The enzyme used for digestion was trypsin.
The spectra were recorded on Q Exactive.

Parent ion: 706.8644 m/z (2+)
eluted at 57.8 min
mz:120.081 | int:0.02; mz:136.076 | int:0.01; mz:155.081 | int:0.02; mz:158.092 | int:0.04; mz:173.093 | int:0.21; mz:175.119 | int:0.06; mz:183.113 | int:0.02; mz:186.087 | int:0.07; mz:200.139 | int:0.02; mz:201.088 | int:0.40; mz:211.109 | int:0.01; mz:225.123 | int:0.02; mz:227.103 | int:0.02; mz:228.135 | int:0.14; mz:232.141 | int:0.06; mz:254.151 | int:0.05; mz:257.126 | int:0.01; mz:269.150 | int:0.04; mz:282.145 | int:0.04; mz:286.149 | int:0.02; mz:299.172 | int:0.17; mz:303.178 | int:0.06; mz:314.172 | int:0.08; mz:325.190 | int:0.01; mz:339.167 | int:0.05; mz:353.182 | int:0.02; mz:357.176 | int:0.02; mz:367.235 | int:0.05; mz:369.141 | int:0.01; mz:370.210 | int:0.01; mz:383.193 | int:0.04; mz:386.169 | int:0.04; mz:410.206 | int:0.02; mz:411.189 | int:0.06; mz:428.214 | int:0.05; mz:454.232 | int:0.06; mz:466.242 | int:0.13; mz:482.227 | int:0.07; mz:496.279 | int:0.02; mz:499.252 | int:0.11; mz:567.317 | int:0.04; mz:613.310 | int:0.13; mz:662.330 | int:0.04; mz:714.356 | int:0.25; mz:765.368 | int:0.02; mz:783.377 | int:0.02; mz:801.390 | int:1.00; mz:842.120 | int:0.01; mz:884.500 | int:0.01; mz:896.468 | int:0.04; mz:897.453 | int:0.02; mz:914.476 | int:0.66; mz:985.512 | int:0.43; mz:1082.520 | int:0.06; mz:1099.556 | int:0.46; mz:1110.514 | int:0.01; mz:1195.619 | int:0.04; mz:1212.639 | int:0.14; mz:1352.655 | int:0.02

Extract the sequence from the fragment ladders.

Precursor record: m/z 706.8644 | charge 2+ | neutral mass 1411.714 Da.

y series, read from the C-terminus, beginning at water plus a proton (19.018):
y1 175.119: +156.101 = R
y2 232.141: +57.022 = G
y3 303.178: +71.037 = A
y4 466.242: +163.064 = Y
y5 613.310: +147.068 = F
y6 714.356: +101.046 = T
y7 801.390: +87.034 = S
y8 914.476: +113.086 = L/I
y9 985.512: +71.036 = A
y10 1099.556: +114.044 = N
y11 1212.639: +113.083 = L/I
Gap from the last y ion to MH+: 200.08 = tentatively A + E, order unknown

Stepping through the b ions from the N-terminus, beginning from a proton (1.007):
b2 201.088: +200.081 = tentatively A + E, order unknown
b3 314.172: +113.084 = L/I
b4 428.214: +114.042 = N
b5 499.252: +71.038 = A

Sequence with mass gaps: <200.081>LNALSTFYAGR. L stands for leucine or isoleucine, which have the same mass.

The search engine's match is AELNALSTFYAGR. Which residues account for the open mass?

200.081 = AE (calculated 200.080)
Calculated mass 1411.710 Da; observed 1411.714 Da.

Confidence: firm
Peak identities: 120.081 -> F immonium, 136.076 -> Y immonium, 158.092 -> y1-NH3+, 173.093 -> a2+, 175.119 -> y1+, 186.087 -> int(NA), 200.139 -> int(LN-CO), 201.088 -> b2+, 228.135 -> int(LN), 232.141 -> y2+, 286.149 -> y3-NH3+, 299.172 -> int(LNA), 303.178 -> y3+, 314.172 -> b3+, 339.167 -> int(ELN-H2O), 357.176 -> int(ELN), 410.206 -> b4-H2O+, 411.189 -> b4-NH3+, 428.214 -> b4+, 466.242 -> y4+, 482.227 -> b5-NH3+, 499.252 -> b5+, 613.310 -> y5+, 714.356 -> y6+, 801.390 -> y7+, 896.468 -> y8-H2O+, 897.453 -> y8-NH3+, 914.476 -> y8+, 985.512 -> y9+, 1082.520 -> y10-NH3+, 1099.556 -> y10+, 1195.619 -> y11-NH3+, 1212.639 -> y11+